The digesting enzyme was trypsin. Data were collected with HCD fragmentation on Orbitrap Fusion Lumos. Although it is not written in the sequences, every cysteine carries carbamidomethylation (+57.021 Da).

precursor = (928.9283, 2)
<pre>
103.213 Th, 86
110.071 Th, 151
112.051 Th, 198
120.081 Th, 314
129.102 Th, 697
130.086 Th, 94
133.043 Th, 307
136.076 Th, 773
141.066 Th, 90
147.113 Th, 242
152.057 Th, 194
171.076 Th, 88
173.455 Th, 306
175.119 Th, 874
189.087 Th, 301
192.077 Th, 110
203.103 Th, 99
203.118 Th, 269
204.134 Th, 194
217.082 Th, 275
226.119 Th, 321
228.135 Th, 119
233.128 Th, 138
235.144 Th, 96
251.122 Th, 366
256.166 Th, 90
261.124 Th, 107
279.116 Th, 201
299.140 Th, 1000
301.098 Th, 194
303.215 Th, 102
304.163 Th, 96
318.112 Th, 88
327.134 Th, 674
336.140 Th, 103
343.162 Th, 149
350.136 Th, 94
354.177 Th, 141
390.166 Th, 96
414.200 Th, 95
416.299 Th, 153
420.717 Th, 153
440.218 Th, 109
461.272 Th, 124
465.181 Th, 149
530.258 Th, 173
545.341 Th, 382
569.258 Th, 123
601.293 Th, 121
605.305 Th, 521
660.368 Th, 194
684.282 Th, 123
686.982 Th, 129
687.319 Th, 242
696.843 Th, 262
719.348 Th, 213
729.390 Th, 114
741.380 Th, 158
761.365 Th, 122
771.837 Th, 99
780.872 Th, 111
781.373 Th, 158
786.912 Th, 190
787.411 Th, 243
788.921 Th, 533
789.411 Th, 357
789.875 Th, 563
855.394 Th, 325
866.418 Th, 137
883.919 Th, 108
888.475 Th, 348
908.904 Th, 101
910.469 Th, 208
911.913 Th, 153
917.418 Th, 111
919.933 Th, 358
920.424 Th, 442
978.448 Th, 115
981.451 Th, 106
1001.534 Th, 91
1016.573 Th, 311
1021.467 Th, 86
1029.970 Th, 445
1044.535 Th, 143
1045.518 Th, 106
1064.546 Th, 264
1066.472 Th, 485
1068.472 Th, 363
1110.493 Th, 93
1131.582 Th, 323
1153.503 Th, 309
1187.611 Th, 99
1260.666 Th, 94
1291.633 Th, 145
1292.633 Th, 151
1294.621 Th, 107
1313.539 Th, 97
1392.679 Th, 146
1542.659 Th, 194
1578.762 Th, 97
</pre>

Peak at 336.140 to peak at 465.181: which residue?
The spacing comes out at 129.041. That corresponds to glutamate (E), residue mass 129.043.

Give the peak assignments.
y1 +R = 175.119, y2 +K = 303.215, y3 +I = 416.299, y4 +E = 545.341, y5 +D = 660.368, y6 +E = 789.411, y7 +V = 888.475, y8 +K = 1016.573, y10 +CD = 1291.633, y11 +T = 1392.679, y11^2 = 696.843, y12^2 +E = 761.365, y13^2 +G = 789.875, y14^2 +M = 855.394, b2 +FM = 279.116, b3 +G = 336.140, b4 +E = 465.181, y13-H2O^2 = 780.872, a2 = 251.122, p-H2O^2 = 919.933, p-NH3^2 = 920.424, int(MGE) = 318.112, imm. F = 120.081, imm. C(cam) = 133.043, y13-H2O^2 13C = 781.373, y10 13C = 1292.633

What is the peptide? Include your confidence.
FMGETCDKVEDEIKR (confidence 99%)

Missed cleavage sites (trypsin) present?
2: after K8 and K14.